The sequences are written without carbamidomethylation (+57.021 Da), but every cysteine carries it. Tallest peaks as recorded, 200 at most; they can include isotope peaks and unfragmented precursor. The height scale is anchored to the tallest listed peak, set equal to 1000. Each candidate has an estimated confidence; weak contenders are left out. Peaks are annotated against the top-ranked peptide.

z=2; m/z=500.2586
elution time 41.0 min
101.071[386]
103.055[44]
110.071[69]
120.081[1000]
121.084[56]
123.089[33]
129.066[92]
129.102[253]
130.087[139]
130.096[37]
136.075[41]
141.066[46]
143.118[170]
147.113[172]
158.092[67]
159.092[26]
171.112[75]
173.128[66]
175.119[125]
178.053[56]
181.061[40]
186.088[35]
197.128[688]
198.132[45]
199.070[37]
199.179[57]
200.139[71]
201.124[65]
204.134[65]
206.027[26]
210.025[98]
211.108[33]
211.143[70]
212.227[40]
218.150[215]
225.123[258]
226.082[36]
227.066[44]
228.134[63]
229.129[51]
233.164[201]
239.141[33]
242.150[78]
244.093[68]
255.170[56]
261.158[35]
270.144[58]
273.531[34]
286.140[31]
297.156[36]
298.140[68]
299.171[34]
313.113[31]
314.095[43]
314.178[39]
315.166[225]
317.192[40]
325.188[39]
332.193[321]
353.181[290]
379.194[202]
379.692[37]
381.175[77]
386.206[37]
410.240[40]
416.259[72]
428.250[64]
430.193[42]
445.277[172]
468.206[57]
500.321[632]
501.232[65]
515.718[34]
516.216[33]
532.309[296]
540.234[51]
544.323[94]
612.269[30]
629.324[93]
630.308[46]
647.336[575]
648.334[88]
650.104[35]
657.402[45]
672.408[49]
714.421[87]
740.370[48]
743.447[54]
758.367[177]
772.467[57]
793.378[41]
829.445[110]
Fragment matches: 147.11 y(1) +K, 218.15 y(2) +A, 332.19 y(3) +N, 445.28 y(4) +L, 532.31 y(5) +S, 647.34 y(6) +D, 225.12 b(2) +[Gln->pyro-Glu]-QL, 353.18 b(3) +Q, 468.21 b(4) +D, 129.10 y(1)-H2O, 130.09 y(1)-NH3, 200.14 y(2)-H2O, 201.12 y(2)-NH3, 315.17 y(3)-NH3, 428.25 y(4)-NH3, 629.32 y(6)-H2O, 630.31 y(6)-NH3, 758.37 y(7)-NH3, 379.19 y(7)-H2O 2+, 197.13 a(2), 325.19 a(3), 158.09 int. NA-CO, 186.09 int. NA, 228.13 int. LN, 242.15 int. LQ, 244.09 int. QD, 299.17 int. LNA, 386.21 int. SLNA, 430.19 int. DSLN, 101.07 imm Q, 198.13 a(2) M+1, 379.69 y(7)-H2O 2+ M+1, 648.33 y(6) M+1
Best match: [Gln->pyro-Glu]-QLQDSLNAK
Estimated probability: 99%
Lower-ranked matches: nothing close
Chemical formula: C42H70N12O16
Calculated mass: 998.5033 Da
Precursor error: -0.6 ppm
Share of listed intensity explained: 52%
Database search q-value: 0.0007
Neutral mass: 998.503 Da
Residues the ladder does not order: Q1-L2

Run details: Cleavage enzyme: trypsin.